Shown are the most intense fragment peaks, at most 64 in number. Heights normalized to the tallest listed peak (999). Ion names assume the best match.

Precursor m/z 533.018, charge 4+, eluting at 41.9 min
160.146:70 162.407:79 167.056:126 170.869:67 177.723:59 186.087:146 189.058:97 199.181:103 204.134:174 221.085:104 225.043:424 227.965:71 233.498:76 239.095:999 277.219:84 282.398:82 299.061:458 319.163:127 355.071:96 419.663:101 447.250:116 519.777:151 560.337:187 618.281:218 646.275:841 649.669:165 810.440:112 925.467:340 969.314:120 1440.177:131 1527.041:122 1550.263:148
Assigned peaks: 204.134: y2 +GK; 319.163: y3 +D; 447.250: y4 +K; 560.337: y5 +I; 810.440: y7 +SY; 925.467: y8 +D; 519.777: y9^2 +I; 646.275: b6; 618.281: a6
Ranking:
1. SREGSEFGQLIDSYIKDGK - 90%
Modified residues: none; Elemental formula: C92H145N25O33; Calculated mass: 2128.0437 Da; Share of listed intensity explained: 37%; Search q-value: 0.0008; From protein: UMP-CMP kinase (cmpk, A0A1S3LWA8); Residues: 66-84; Species: Salmo salar; Residues the ladder does not order: S1-E6, F7-L10, S13-Y14, G18-K19

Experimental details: Biological source: Salmo salar. Sample details: material: skin mucus; time: 7 weeks of feeding. The sample was digested using trypsin. The spectra come from Q Exactive, and fragmentation was by HCD.